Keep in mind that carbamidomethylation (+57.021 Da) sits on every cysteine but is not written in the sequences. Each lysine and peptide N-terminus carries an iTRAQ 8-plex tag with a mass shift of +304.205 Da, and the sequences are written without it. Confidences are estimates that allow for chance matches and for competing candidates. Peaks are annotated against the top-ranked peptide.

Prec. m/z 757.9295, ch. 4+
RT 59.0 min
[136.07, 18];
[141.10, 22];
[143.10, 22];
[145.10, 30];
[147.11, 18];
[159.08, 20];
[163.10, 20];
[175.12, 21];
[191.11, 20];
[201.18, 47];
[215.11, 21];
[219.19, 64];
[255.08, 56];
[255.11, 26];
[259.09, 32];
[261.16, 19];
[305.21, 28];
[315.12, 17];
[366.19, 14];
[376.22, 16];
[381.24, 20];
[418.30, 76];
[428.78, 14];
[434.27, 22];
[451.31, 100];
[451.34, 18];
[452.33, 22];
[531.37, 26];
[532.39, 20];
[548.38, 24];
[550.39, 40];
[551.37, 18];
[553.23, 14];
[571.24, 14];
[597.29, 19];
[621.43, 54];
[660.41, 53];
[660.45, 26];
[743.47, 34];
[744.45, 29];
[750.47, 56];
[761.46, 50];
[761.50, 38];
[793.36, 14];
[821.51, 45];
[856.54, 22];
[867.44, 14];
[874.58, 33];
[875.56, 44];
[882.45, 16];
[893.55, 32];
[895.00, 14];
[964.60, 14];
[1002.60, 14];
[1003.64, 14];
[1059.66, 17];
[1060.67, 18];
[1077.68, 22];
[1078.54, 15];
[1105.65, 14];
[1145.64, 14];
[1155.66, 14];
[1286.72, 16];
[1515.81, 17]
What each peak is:
451.31 → y1 +K
550.39 → y2 +V
621.43 → y3 +A
750.47 → y4 +E
821.51 → y5 +A
418.30 → b1 +L
531.37 → b2 +L
660.41 → b3 +E
761.46 → b4 +T
1002.60 → b6 +LQ
743.47 → b4-H2O
856.54 → b5-H2O
1286.72 → b10-H2O
305.21 → whole tag
Ranking:
1) LLETLQGSASVDESAFLAAAEAVK	0.90
Mass error: +9.9 ppm
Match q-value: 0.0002

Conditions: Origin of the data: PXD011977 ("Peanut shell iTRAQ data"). The biological material was derived from Arachis hypogaea. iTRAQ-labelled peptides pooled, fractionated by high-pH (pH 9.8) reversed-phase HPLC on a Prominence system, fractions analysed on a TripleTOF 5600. Conditions of this sample: run type: fraction series; material: shell; extract: high-pH reversed-phase peptide fraction; itraq channels: mixed treatment conditions. Proteins were digested with trypsin. The instrument used was TripleTOF 5600.